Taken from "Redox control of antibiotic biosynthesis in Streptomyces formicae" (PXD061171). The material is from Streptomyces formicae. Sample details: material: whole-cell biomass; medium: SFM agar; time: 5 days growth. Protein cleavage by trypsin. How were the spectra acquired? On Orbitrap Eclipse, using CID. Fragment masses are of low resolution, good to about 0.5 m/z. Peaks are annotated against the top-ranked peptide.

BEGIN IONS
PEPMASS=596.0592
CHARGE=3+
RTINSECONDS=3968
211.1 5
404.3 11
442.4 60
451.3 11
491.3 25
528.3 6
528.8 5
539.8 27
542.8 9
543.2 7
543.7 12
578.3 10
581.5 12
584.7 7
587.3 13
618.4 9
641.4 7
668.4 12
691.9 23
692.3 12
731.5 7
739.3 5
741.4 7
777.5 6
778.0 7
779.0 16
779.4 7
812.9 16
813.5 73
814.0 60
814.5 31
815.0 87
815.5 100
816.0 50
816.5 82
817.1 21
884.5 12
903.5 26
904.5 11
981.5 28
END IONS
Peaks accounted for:
ion	m/z
y1	451.3
y2^2	442.4
y4^2	528.3
y5^2	584.7
y6^2	641.4
y7^2	691.9
b1	404.3
b3	618.4
b4	731.5
b6	903.5
b7^2	668.4
y3-NH3	981.5
b6 13C	904.5
Best hit: [+304.2071]-VTLLGDK[+304.2071]K[+304.2071] (very strong, 99%)
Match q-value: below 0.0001
Species: Streptomyces formicae
Measured neutral mass: 1785.156 Da